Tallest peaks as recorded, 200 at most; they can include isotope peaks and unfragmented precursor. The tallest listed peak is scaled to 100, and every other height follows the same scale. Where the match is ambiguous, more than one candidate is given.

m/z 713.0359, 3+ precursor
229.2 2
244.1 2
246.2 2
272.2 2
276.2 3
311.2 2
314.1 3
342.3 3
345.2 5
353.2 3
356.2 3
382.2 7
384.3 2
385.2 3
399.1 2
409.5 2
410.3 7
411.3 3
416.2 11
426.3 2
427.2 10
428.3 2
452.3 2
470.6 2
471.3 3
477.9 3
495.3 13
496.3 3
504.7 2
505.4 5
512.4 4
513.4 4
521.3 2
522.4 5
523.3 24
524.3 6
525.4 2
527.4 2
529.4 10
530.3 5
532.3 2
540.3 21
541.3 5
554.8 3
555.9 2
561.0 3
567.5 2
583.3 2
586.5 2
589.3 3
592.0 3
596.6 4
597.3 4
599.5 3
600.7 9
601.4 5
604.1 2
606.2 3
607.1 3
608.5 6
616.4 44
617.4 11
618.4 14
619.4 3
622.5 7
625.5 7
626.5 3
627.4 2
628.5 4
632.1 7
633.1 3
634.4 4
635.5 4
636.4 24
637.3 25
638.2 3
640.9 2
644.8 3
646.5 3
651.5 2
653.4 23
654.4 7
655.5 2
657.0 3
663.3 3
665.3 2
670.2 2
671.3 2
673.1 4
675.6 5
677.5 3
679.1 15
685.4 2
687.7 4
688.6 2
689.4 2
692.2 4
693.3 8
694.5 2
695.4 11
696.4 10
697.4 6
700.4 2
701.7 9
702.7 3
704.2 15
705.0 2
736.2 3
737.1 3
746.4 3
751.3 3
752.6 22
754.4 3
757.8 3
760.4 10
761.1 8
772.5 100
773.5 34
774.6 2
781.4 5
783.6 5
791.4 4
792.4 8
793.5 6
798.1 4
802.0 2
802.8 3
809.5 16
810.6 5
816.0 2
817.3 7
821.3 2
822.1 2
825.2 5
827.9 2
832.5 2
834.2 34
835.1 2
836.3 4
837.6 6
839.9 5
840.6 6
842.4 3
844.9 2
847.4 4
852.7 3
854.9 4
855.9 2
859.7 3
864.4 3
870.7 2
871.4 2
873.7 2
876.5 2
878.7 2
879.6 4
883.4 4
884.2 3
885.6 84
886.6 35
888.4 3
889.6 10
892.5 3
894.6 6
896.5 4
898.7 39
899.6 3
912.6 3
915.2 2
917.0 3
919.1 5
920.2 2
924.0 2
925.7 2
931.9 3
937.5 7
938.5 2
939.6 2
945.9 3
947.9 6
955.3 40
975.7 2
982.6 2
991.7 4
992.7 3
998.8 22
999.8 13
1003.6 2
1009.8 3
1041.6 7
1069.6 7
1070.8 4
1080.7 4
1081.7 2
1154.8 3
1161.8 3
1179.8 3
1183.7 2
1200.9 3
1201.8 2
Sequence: DIIEYFRPGDTLVLNDTR
Assignment confidence: 99%
Mods: none
Calculated monoisotopic mass: 2136.0851 Da
Bonds covered: 8 of 17
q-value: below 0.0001
From protein: S-adenosylmethionine:tRNA ribosyltransferase-isomerase (queA, A6QHI2)
Protein positions: 45-62
Measured neutral mass: 2136.086 Da
Stretches of unproven order: D1-I2, P8-V13, L14-D16, T17-R18
Explained peaks: 616.4 (b5-H2O), 955.3 (y16²⁺), 898.7 (y15²⁺), 834.2 (y14²⁺), 637.3 (y16³⁺), 752.6 (y13²⁺), 679.1 (y12²⁺), 618.4 (y5), 617.4 (b5-H2O isotope), 889.6 (y15-H2O²⁺), 760.4 (b13²⁺), 600.7 (y11²⁺), 937.5 (b7), 781.4 (b6), 471.3 (b4), 342.3 (b3), 619.4 (y5 isotope), 276.2 (y2), 229.2 (b2), 938.5 (b7 isotope)

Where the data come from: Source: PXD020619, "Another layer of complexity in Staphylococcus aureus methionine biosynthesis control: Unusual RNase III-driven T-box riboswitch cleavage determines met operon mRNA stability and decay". The origin of the sample is Staphylococcus aureus subsp. aureus str. Newman. The protease used was trypsin. Fragmentation technique: CID. Fragment masses are of low resolution, good to about 0.5 m/z.